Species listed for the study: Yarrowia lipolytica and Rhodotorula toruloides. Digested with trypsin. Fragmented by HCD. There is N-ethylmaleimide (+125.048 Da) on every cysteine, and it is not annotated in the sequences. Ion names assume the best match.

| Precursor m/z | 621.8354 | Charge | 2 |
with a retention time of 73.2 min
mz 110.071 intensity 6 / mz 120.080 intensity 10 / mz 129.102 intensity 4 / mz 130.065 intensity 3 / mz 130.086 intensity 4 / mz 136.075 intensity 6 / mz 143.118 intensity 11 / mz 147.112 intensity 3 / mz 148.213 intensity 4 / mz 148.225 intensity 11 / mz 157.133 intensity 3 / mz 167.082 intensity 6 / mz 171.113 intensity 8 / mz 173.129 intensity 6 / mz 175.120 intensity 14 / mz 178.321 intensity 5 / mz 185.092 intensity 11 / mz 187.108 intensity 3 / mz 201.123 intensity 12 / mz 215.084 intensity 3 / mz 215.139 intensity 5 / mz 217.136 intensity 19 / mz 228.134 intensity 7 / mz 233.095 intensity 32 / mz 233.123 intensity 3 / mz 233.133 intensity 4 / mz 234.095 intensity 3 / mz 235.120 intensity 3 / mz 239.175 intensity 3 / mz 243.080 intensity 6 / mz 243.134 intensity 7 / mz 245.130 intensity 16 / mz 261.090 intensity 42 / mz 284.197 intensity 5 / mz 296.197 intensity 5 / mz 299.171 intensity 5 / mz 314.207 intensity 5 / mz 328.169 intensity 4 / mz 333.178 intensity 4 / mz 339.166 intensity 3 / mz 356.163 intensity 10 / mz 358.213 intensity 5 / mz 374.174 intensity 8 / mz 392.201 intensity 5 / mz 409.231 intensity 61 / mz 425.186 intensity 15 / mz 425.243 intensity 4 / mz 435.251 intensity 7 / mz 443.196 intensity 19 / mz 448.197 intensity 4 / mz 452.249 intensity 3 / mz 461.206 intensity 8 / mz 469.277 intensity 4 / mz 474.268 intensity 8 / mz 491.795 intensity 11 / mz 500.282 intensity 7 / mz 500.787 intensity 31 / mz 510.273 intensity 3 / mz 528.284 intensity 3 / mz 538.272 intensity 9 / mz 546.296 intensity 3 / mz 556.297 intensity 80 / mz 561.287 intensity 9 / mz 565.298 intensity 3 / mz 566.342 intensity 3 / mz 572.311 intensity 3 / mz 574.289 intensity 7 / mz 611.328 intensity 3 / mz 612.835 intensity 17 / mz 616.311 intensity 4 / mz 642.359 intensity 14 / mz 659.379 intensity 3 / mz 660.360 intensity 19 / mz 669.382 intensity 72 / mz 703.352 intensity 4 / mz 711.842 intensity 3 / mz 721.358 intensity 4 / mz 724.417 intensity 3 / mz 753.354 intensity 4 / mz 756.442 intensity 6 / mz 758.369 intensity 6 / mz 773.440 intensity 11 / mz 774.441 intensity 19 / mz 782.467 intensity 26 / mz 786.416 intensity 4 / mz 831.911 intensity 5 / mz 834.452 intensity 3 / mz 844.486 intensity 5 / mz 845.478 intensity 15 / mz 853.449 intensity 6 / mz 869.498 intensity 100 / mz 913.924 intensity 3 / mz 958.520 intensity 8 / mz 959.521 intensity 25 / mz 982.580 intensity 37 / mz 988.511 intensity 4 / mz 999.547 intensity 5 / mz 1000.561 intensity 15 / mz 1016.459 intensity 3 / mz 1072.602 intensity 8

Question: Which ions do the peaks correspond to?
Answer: 110.071 imm(H) | 120.080 imm(F) | 173.129 IS-28 internal | 175.120 y1 | 201.123 IS internal | 217.136 MI-28 internal | 233.095 a2 | 235.120 PH internal | 243.080 b2-18 | 245.130 MI internal | 261.090 b2 | 296.197 ISL-18 internal | 314.207 ISL internal | 356.163 b3-18 | 358.213 LFP internal | 374.174 b3 | 392.201 y3-17 | 409.231 y3 | 435.251 y7^2 | 443.196 b4-18 | 461.206 b4 | 491.795 y8^2 | 546.296 a5 | 556.297 y4 | 574.289 b5 | 612.835 p-18^2 | 669.382 y5 | 782.467 y6 | 869.498 y7 | 982.580 y8

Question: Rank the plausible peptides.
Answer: EMISLLFPHR
Probability correct: 0.99

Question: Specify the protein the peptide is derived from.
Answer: BY PROTMAP: gi|342321017|gb|EGU12955.1| Proteophosphoglycan ppg4 [Rhodotorula glutinis ATCC 204091] (FGENESH: predicted gene_5.505, A0A0K3CBH1, Rhodotorula toruloides), residues 1002 to 1011 (shared; other genes: 3).